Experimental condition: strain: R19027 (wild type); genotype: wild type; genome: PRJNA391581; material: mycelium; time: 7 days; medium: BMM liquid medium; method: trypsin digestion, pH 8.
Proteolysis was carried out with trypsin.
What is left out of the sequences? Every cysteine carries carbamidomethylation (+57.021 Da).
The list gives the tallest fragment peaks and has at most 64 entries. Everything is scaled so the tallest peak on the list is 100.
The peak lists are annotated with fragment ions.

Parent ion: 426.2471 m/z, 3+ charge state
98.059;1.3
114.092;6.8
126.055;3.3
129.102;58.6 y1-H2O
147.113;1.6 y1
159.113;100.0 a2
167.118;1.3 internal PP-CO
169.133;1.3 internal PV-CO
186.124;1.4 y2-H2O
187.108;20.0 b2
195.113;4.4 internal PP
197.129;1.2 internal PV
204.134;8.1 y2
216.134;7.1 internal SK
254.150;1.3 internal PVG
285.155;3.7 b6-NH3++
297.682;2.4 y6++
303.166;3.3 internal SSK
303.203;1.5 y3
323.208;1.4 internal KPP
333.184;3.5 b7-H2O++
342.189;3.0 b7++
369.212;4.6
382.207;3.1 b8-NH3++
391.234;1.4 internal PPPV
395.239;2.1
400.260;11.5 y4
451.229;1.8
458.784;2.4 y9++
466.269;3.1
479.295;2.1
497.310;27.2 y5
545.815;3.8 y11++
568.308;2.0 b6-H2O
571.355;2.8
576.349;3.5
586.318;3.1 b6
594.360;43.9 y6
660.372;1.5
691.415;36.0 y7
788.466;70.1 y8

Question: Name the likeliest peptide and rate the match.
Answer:
* SVSSKPPPPPVGK | 0.99

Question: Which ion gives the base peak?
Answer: m/z 159.113 is a2: the first 2 residues (SV), charge 1+, minus CO.